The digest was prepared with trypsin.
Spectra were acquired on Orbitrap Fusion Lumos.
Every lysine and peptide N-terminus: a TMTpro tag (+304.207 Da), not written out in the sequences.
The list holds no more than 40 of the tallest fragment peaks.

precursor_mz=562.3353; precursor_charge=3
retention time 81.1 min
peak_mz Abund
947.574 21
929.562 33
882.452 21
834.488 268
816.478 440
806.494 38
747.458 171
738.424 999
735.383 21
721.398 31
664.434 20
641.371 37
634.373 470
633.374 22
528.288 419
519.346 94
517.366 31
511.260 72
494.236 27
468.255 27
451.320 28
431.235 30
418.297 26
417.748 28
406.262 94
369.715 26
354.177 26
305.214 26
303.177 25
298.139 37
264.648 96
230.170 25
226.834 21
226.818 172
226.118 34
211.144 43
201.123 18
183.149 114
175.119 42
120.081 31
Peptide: TLDLSIPLPQGAR
Confidence: 99%
Mods: only the fixed ones
Formula: C69[13C]7H130N18[15N]2O22
Monoisotopic mass: 1683.9844 Da
Intensity explained: 88%
Observed mass: 1683.984 Da
Matched peaks: 738.42 [y(7)], 634.37 [b(3)], 816.48 [b(5)-H2O], 528.29 [y(5)], 834.49 [b(5)], 747.46 [b(4)], 183.15 [internal IP-CO], 264.65 [y(5)++], 406.26 [b(1)], 519.35 [b(2)], 511.26 [y(5)-NH3], 211.14 [internal IP], 175.12 [y(1)], 806.49 [a(5)], 641.37 [y(6)], 226.12 [internal PQ], 929.56 [b(6)-H2O], 721.40 [y(7)-NH3], 431.24 [y(4)], 417.75 [y(8)-NH3++], 305.21 [whole tag], 354.18 [internal PQGA], 369.72 [y(7)++], 303.18 [y(3)], 947.57 [b(6)], 201.12 [internal LS]